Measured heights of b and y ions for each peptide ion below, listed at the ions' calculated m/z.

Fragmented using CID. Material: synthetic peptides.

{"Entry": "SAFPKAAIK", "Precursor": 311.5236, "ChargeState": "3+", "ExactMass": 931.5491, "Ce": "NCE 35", "peak_mz": [159.08, 265.69, 266.15, 387.75, 402.27, 423.27], "ab": [12, 1, 1, 100, 2, 11], "label": ["b2", "y5(2+)", "b5(2+)", "y7(2+)", "y4", "y8(2+)"]}

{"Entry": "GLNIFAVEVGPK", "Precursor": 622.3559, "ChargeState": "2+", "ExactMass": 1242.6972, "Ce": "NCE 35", "peak_mz": [244.17, 285.16, 301.19, 398.24, 400.26, 529.30, 537.30, 545.31, 628.37, 699.40, 715.41, 844.46, 846.47, 943.52, 959.56, 1000.55, 1073.60], "ab": [9, 18, 23, 29, 14, 30, 17, 22, 28, 50, 15, 8, 100, 24, 9, 16, 4], "label": ["y2", "b3", "y3", "b4", "y4", "y5", "y10(2+)", "b5", "y6", "y7", "b7", "b8", "y8", "b9", "y9", "b10", "y10"]}

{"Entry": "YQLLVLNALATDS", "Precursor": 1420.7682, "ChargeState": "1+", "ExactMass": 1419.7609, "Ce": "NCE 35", "peak_mz": [405.21, 577.28, 691.33, 730.45, 804.41, 903.48, 915.53, 1016.56, 1028.61, 1099.65, 1129.65, 1200.70, 1257.70, 1315.73], "ab": [3, 2, 2, 14, 10, 5, 38, 4, 73, 100, 6, 65, 2, 97], "label": ["b3", "y6", "y7", "b6", "y8", "y9", "b8", "y10", "b9", "b10", "y11", "b11", "y12", "b12"]}

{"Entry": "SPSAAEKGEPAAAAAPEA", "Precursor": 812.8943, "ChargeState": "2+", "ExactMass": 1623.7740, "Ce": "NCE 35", "peak_mz": [316.15, 387.19, 458.22, 529.26, 543.24, 584.29, 600.30, 619.80, 655.32, 671.34, 703.85, 720.85, 728.36, 768.39, 769.38, 857.40, 897.43, 954.45, 1025.49, 1082.55, 1096.53, 1167.56, 1238.60, 1309.64], "ab": [47, 14, 3, 7, 1, 3, 3, 15, 23, 4, 2, 1, 2, 42, 12, 32, 1, 2, 7, 2, 14, 13, 27, 100], "label": ["y3", "y4", "y5", "y6", "b6", "b13(2+)", "y7", "b14(2+)", "b15(2+)", "y8", "b16(2+)", "y16(2+)", "b8", "y9", "y17(2+)", "b9", "y10", "y11", "b11", "y12", "b12", "b13", "b14", "b15"]}

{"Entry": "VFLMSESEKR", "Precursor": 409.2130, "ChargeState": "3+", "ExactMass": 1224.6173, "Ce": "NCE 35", "peak_mz": [247.14, 360.23, 368.19, 433.71, 490.25, 563.78], "ab": [13, 2, 2, 12, 100, 12], "label": ["b2", "b3", "y6(2+)", "y7(2+)", "y8(2+)", "y9(2+)"]}

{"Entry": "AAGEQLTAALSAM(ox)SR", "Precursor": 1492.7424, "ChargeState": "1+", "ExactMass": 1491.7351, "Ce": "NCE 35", "peak_mz": [567.26, 570.29, 671.34, 742.37, 813.41, 923.46, 926.49, 1013.53, 1036.55, 1084.56, 1164.60, 1293.65, 1318.63, 1350.67], "ab": [5, 5, 5, 10, 16, 5, 27, 15, 3, 10, 100, 3, 31, 32], "label": ["y5", "b6", "b7", "b8", "b9", "y9", "b10", "b11", "y10", "b12", "y11", "y12", "b14", "y13"]}

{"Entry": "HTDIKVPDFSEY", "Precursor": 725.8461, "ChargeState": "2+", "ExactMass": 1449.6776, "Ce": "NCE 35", "peak_mz": [239.11, 311.12, 354.14, 398.16, 453.74, 467.22, 527.27, 545.22, 570.79, 595.32, 635.31, 694.39, 757.30, 791.44, 856.37, 906.47, 984.47, 1053.54, 1097.55, 1140.57, 1212.58, 1313.63], "ab": [12, 2, 13, 4, 1, 18, 8, 9, 63, 14, 54, 47, 100, 2, 16, 13, 13, 11, 24, 4, 31, 19], "label": ["b2", "y2", "b3", "y3", "b8(2+)", "b4", "b9(2+)", "y4", "b10(2+)", "b5", "b11(2+)", "b6", "y6", "b7", "y7", "b8", "y8", "b9", "y9", "b10", "y10", "y11"]}

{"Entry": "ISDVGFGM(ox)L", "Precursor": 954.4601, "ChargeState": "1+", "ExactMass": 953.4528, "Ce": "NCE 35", "peak_mz": [279.14, 336.16, 415.22, 472.24, 483.23, 540.25, 619.31, 639.32, 676.33, 754.34, 823.37, 841.38], "ab": [2, 14, 2, 2, 28, 100, 46, 52, 19, 41, 97, 11], "label": ["y2", "y3", "b4", "b5", "y4", "y5", "b6", "y6", "b7", "y7", "b8", "y8"]}

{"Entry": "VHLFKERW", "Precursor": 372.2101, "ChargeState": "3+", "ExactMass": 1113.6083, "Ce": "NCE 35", "peak_mz": [205.10, 237.13, 245.62, 309.67, 313.19, 350.22, 361.20, 383.21, 439.75, 455.77, 490.24, 497.29, 508.28, 618.34, 765.40], "ab": [5, 37, 2, 8, 3, 14, 29, 7, 77, 7, 14, 4, 100, 5, 3], "label": ["y1", "b2", "y3(2+)", "y4(2+)", "b5(2+)", "b3", "y2", "y5(2+)", "y6(2+)", "b7(2+)", "y3", "b4", "y7(2+)", "y4", "y5"]}